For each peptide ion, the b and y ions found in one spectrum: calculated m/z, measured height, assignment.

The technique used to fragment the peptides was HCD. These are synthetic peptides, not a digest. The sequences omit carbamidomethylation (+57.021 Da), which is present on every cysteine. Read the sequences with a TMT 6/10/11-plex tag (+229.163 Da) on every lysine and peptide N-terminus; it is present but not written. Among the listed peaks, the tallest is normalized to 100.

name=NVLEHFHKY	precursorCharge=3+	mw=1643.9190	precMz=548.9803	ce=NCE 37
idx	m/e	Int.	Annotation
1	182.081	1	y1
2	338.703	15	y3++
3	344.213	14	b1
4	411.737	21	b5++
5	412.237	9	y4++
6	443.282	32	b2
7	480.766	4	y5++
8	485.271	2	b6++
9	539.339	49	y2
10	553.801	2	b7++
11	556.366	35	b3
12	676.398	40	y3
13	685.408	100	b4
14	822.467	22	b5
15	823.466	22	y4
16	960.525	3	y5
17	969.536	8	b6
18	1089.568	2	y6
19	1106.594	1	b7

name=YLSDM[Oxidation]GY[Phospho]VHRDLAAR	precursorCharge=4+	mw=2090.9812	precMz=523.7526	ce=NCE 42
idx	m/e	Int.	Annotation
1	175.119	51	y1
2	246.156	8	y2
3	280.160	3	y7+++
4	317.193	14	y3
5	351.206	16	y6++
6	393.234	100	b1
7	413.199	1	y10+++
8	419.736	36	y7++
9	430.277	39	y4
10	469.270	33	y8++
11	506.318	39	b2
12	545.304	20	y5
13	590.785	13	y9++
14	593.350	18	b3
15	619.296	36	y10++
16	708.377	42	b4

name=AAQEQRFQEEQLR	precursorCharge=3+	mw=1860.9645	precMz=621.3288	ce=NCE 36
idx	m/e	Int.	Annotation
1	175.119	50	y1
2	288.203	6	y2
3	301.207	13	b1
4	372.244	22	b2
5	416.262	20	y3
6	457.256	17	b6++
7	500.303	36	b3
8	530.790	6	b7++
9	545.304	25	y4
10	553.291	3	y8++
11	594.820	14	b8++
12	617.320	100	y9++
13	629.346	58	b4
14	659.341	31	b9++
15	674.347	21	y5
16	681.842	3	y10++
17	723.862	51	b10++
18	745.871	6	y11++
19	757.404	10	b5
20	781.390	13	y12++
21	787.892	56	b11++
22	802.405	22	y6
23	844.434	23	b12++
24	949.474	36	y7
25	1060.574	1	b7
26	1446.718	1	b10